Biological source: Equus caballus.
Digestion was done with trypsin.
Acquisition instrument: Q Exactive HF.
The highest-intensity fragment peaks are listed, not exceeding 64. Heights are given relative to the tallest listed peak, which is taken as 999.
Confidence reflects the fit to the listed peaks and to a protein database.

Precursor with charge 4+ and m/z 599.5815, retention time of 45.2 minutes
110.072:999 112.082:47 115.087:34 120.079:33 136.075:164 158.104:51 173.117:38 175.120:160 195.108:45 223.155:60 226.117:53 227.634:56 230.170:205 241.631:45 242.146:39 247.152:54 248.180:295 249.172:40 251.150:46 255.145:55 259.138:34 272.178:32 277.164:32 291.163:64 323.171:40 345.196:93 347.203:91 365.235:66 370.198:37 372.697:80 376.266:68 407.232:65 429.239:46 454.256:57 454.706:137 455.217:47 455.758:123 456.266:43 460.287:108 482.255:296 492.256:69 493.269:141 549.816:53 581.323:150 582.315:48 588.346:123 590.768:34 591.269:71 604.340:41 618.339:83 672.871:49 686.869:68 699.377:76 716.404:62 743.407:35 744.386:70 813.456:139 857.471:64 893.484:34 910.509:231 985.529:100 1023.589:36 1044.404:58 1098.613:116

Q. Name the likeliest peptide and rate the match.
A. (+229.16)-DHVYLQLHHLPPQQLATR
ID confidence: confident

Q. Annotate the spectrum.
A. 110.072 [immonium H], 136.075 [immonium Y], 175.120 [y(1)], 223.155 [int(LH-CO)], 226.117 [int(PQ)], 230.170 [tag ion], 241.631 [b(2)(2+)], 251.150 [int(LH)], 259.138 [y(2)-NH3], 291.163 [b(3)(2+)], 323.171 [int(PPQ)], 345.196 [b(1)], 347.203 [y(3)], 372.697 [b(4)(2+)], 407.232 [y(7)(2+)], 429.239 [b(5)(2+)], 454.256 [a(2)], 455.758 [y(8)(2+)], 460.287 [y(4)], 482.255 [b(2)], 493.269 [b(6)(2+)], 581.323 [b(3)], 588.346 [y(5)], 618.339 [b(8)(2+)], 686.869 [b(9)(2+)], 699.377 [y(6)-NH3], 716.404 [y(6)], 743.407 [b(10)(2+)], 744.386 [b(4)], 813.456 [y(7)], 857.471 [b(5)], 893.484 [y(8)-NH3], 910.509 [y(8)], 985.529 [b(6)], 1023.589 [y(9)], 1098.613 [b(7)]

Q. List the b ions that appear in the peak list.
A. b1, b2, b3, b4, b5, b6, b7, b8, b9 and b10.

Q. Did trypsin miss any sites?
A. No.